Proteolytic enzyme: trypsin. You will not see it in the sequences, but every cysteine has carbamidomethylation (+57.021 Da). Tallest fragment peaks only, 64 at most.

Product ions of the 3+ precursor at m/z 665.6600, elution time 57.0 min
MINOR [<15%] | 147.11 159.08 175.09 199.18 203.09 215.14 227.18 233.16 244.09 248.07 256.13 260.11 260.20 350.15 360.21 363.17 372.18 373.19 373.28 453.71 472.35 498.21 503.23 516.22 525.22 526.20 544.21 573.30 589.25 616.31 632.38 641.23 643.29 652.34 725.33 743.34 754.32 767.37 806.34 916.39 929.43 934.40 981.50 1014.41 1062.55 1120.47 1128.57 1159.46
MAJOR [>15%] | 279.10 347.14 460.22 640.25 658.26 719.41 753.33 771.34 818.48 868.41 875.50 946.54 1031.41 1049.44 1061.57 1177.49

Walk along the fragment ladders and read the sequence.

The neutral mass is 1993.958 Da for the 3+ precursor at m/z 665.6600.

y ladder from the C-terminus, baseline water + proton = 19.018:
y1 147.11: +128.09 = K
y2 260.20: +113.09 = L/I
y3 373.28: +113.08 = L/I
y4 472.35: +99.07 = V
y5 632.38: +160.03 = C(+57.02)
y6 719.41: +87.03 = S
y7 818.48: +99.07 = V
y8 875.50: +57.02 = G
y9 946.54: +71.04 = A
y10 1061.57: +115.03 = D
How far from the last y ion to MH+? 933.40 = an unassigned stretch

Take a proton (1.007) as the start and read the b series from the N-terminus:
b2 244.09: +243.08 = a gap, perhaps D + Q, or E + N, or G + W
b4 544.21: +300.12 = a gap, perhaps H + Y, or N + W
b5 658.26: +114.05 = N
b6 771.34: +113.08 = L/I
b7 934.40: +163.06 = Y
b8 1049.44: +115.04 = D
b9 1120.47: +71.03 = A
b10 1177.49: +57.02 = G

Putting the steps together: (243.08 Da)(300.12 Da)NLYDAGVSCVLLK. This is not a full sequence. Mass does not tell L from I, so L stands for either.

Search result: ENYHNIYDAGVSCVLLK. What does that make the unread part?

EN weighs 243.086, for the gap of 243.08.
YH weighs 300.122, for the gap of 300.12.
Whole peptide: calculated 1993.957 Da, measured 1993.958.

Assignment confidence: 99%
Explained peaks: 147.11 -> y_1 | 260.20 -> y_2 | 373.28 -> y_3 | 472.35 -> y_4 | 632.38 -> y_5 | 719.41 -> y_6 | 360.21 -> y_6^2 | 818.48 -> y_7 | 875.50 -> y_8 | 946.54 -> y_9 | 1061.57 -> y_10 | 244.09 -> b_2 | 544.21 -> b_4 | 658.26 -> b_5 | 771.34 -> b_6 | 934.40 -> b_7 | 1049.44 -> b_8 | 525.22 -> b_8^2 | 1120.47 -> b_9 | 1177.49 -> b_10 | 589.25 -> b_10^2 | 526.20 -> b_4-18 | 640.25 -> b_5-18 | 641.23 -> b_5-17 | 753.33 -> b_6-18 | 754.32 -> b_6-17 | 916.39 -> b_7-18 | 1031.41 -> b_8-18 | 516.22 -> b_8-18^2 | 199.18 -> internal LL-28 | 227.18 -> internal LL | 248.07 -> internal SC | 260.11 -> internal CV | 279.10 -> internal YD | 347.14 -> internal VSC | 373.19 -> internal CVL | 460.22 -> internal SCVL